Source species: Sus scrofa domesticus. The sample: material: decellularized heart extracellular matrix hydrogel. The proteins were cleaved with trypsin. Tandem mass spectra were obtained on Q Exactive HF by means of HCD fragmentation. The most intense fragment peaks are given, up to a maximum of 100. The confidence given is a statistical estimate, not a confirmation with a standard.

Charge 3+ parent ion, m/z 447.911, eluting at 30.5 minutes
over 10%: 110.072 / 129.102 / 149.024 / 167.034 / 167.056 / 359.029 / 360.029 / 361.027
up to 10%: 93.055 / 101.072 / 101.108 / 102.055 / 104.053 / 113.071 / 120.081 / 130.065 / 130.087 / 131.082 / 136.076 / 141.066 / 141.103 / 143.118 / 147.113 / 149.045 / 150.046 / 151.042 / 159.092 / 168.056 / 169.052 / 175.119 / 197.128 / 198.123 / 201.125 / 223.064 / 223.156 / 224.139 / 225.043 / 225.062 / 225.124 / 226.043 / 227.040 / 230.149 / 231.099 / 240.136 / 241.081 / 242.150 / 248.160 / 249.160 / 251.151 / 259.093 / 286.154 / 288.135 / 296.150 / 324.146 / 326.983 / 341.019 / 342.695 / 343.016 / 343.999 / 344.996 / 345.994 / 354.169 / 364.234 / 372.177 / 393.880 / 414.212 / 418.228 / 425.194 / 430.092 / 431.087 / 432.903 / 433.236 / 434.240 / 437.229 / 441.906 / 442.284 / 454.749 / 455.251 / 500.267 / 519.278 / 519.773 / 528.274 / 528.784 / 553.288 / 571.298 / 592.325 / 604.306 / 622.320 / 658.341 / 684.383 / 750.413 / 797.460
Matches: {"[+57.0215]-TKEELLHWTK": "leaning"}
Precursor neutral mass: 1340.711 Da
What each peak is: 147.113 (y1), 248.160 (y2), 434.240 (y3), 571.298 (y4), 286.154 (y4 2+), 684.383 (y5), 342.695 (y5 2+), 797.460 (y6), 528.274 (y8 2+), 592.325 (y9 2+), 658.341 (b5), 454.749 (b7 2+), 129.102 (y1-H2O), 130.087 (y1-NH3), 230.149 (y2-H2O), 553.288 (y4-H2O), 519.278 (y8-H2O 2+), 131.082 (a1), 441.906 (precursor-H2O 3+), 101.108 (immonium K), 102.055 (immonium E), 110.072 (immonium H), 159.092 (immonium W), 455.251 (b7 2+ iso1)